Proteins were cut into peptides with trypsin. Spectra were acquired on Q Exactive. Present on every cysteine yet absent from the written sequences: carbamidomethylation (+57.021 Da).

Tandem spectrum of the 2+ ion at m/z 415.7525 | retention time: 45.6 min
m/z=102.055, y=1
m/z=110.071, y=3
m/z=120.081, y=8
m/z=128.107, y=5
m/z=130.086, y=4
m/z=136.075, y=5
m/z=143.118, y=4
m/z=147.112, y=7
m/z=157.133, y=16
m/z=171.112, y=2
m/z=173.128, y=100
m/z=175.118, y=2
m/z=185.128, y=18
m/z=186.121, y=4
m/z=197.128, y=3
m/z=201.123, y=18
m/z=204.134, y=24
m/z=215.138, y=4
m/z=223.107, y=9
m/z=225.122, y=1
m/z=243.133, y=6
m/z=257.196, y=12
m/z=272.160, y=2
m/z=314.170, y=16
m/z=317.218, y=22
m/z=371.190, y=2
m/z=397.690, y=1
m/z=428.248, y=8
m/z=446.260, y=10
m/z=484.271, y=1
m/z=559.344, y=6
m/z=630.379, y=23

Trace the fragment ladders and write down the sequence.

The precursor m/z of 415.7525 at charge 2+ translates to a neutral mass of 829.490 Da.

y ions, from the C-terminus, starting at water plus a proton (19.018):
y1 147.112: +128.094 = K
y2 204.134: +57.022 = G
y3 317.218: +113.084 = L/I
y4 446.260: +129.042 = E
y5 559.344: +113.084 = L/I
y6 630.379: +71.035 = A
Taking the last y ion from MH+ leaves 200.12 = a gap that fits L/I + S, or T + V (order open)

Start at 1.007 (a proton) and follow the b series from the N-terminus:
b2 201.123: +200.116 = a gap that fits L/I + S, or T + V (order open)
b3 272.160: +71.037 = A

What the steps support is [200.116 Da]ALELGK; they leave the rest open. Read L as L or I.

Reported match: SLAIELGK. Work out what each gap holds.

200.116 Da is SL, whose residues add up to 200.116.
Whole peptide: calculated 829.491 Da, measured 829.490.

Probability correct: 99%
Peak labels:
- 102.055: imm(E)
- 130.086: y1-NH3
- 143.118: internal LG-CO
- 147.112: y1
- 157.133: internal LA-CO
- 171.112: internal LG
- 173.128: a2
- 185.128: internal LA
- 186.121: y2-H2O
- 201.123: b2
- 204.134: y2
- 215.138: internal IE-CO
- 225.122: internal IE-H2O
- 243.133: internal IE
- 272.160: b3
- 314.170: internal AIE
- 317.218: y3
- 428.248: y4-H2O
- 446.260: y4
- 559.344: y5
- 630.379: y6